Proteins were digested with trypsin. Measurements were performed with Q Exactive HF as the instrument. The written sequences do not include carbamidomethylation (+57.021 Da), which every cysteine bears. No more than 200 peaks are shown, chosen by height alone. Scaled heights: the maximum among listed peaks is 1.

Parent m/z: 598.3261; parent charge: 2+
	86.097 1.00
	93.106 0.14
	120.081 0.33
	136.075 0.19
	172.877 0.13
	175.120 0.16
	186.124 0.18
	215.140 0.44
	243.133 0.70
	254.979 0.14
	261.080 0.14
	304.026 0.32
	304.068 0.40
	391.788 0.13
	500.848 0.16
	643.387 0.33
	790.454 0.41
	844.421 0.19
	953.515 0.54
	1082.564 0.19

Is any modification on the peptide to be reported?
No, none.

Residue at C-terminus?
The residue is arginine (R).

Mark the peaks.
y1 +R at 175.120, y5 at 643.387, y6 +F at 790.454, y7 +Y at 953.515, y8 +E at 1082.564, b2 +IE at 243.133, a2 at 215.140, imm L/I at 86.097, imm F at 120.081, imm Y at 136.075

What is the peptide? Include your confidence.
IEYFQNLIR, probability 99%

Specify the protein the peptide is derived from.
U1 zinc finger protein (TGME49_306380, A0A125YKU2), residues 35 to 43.

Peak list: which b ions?
b2.

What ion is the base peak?
m/z 86.097 is labelled imm L/I, which refers to the immonium ion of leucine or isoleucine.

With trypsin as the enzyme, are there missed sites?
The peptide contains none.